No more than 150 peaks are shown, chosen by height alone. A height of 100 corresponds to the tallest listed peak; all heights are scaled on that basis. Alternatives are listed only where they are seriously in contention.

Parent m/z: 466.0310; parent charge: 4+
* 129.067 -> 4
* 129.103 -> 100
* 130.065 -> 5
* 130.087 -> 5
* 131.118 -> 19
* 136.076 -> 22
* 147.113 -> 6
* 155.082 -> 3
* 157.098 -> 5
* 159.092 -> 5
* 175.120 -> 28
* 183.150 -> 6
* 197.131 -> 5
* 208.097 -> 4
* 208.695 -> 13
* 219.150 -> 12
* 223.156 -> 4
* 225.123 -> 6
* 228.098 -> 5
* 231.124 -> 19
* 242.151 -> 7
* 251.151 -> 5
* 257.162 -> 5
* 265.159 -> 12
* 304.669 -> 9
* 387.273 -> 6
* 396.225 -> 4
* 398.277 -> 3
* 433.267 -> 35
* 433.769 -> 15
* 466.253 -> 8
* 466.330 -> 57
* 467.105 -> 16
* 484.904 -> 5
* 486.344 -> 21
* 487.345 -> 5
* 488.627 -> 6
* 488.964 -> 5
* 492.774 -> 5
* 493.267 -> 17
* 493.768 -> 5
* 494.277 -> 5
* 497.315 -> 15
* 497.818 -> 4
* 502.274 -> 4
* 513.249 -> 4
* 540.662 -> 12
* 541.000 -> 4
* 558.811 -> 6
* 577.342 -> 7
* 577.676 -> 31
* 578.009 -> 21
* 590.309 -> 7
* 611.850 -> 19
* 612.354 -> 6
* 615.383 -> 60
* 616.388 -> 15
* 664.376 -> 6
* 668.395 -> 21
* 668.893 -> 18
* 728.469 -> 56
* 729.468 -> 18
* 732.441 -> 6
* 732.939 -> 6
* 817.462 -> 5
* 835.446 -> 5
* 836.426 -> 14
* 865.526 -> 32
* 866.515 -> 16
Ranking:
- LQGVKINDKHIEVIVR - confident
Chemical formula: C83H145N25O23; Explained intensity: 59%; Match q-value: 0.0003
Labelled peaks:
* 129.103 = int GV-CO
* 615.383 = y5
* 728.469 = y6
* 433.267 = y7^2
* 865.526 = y7
* 175.120 = y1
* 486.344 = y4
* 668.395 = y11^2
* 611.850 = y10^2
* 729.468 = y6 M+1
* 668.893 = y11^2 M+1
* 433.769 = y7^2 M+1
* 497.315 = y8^2
* 616.388 = y5 M+1
* 540.662 = y14^3
* 242.151 = b2
* 387.273 = y3
* 488.627 = y12^3
* 225.123 = b2-NH3
* 732.441 = y12^2
* 612.354 = y10^2 M+1
* 558.811 = b10-NH3^2
* 732.939 = y12^2 M+1
* 494.277 = int DKHI
* 251.151 = int HI
* 157.098 = int GV
* 257.162 = y2-NH3
* 487.345 = y4 M+1
* 488.964 = y12^3 M+1
* 541.000 = y14^3 M+1
* 497.818 = y8^2 M+1
* 223.156 = int HI-CO
* 398.277 = int GVKI

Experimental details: Proteins were digested with trypsin. MS2 spectra: HCD, acquired on Q Exactive.